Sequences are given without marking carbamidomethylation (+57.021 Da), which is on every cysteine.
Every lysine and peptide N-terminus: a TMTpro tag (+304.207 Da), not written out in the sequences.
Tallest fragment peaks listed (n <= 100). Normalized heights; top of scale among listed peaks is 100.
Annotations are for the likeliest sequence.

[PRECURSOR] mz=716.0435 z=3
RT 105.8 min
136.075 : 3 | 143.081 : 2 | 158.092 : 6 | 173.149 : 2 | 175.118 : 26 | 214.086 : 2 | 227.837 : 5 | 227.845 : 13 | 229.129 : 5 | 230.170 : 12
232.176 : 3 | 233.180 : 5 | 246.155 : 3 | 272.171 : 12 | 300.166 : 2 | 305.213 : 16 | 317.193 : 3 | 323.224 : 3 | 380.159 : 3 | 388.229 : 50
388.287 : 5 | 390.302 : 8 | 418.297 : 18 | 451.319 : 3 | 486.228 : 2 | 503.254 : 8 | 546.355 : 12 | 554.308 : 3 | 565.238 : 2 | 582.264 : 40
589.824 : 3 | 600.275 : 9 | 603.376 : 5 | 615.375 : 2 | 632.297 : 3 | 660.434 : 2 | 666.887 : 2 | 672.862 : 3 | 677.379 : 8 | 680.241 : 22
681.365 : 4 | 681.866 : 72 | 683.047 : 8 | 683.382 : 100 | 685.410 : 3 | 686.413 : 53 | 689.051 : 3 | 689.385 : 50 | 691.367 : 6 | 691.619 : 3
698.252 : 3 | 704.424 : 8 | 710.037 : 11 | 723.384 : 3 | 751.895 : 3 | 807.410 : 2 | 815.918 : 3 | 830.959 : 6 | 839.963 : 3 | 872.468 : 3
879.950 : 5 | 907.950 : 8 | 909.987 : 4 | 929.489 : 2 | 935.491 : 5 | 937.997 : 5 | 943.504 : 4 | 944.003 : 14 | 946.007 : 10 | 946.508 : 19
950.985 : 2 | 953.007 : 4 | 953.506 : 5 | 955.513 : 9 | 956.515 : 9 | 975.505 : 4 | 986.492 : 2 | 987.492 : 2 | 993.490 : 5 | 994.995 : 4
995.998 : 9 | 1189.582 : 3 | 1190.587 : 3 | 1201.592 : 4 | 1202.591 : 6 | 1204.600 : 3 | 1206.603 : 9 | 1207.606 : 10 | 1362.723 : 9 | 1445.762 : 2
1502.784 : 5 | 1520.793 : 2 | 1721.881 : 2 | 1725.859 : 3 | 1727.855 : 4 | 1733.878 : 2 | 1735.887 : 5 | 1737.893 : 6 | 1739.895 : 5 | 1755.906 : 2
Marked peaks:
- y1 +R, 175.12
- y2 +A, 246.16
- y3 +A, 317.19
- y4 +A, 388.23
- y5 +D, 503.25
- y6 +E, 632.30
- y8^2+ +NK, 589.82
- y10 +PS, 1362.72
- y10^2+, 681.87
- b1 +L, 418.30
- b2 +Q, 546.36
- b3 +G, 603.38
- b10^2+, 879.95
- b12^2+ +AA, 950.99
- y1-NH3, 158.09
- y2-NH3, 229.13
- y3-NH3, 300.17
- y5-NH3, 486.23
- y10-H2O^2+, 672.86
- y11-H3PO4, 1445.76
- y11-H3PO4^2+, 723.38
- y12-H3PO4, 1502.78
- y12-H3PO4^2+, 751.90
- y13-H3PO4^2+, 815.92
- b4-H3PO4, 686.41
- b10-H3PO4^2+, 830.96
- a1, 390.30
- parent-H3PO4^3+, 683.38
- parent-H2O^3+, 710.04
- internal AA, 143.08
- internal KED, 677.38
- internal PSNKED, 975.51
- intact tag, 305.21
Interpretation: LQGT(ph)PSNKEDAAAR
Probability correct: 95%
Competing matches: LQGTPS(ph)NKEDAAAR (prob. 5%)
The site of the modification is ambiguous.
Modified residues: phosphorylation on T4
Elemental formula: C75[13C]14H151N22[15N]4O32P
Explained intensity: 51%
Bonds covered: 11 of 13
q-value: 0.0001
Precursor neutral mass: 2145.109 Da

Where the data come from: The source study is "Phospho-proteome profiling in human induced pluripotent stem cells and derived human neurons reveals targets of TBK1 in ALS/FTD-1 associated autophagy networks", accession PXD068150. Organism(s): Homo sapiens. The sample: method: TMTpro 18-plex, Orbitrap HCD MS2. The proteins had been digested by trypsin. Fragment ions were generated by HCD.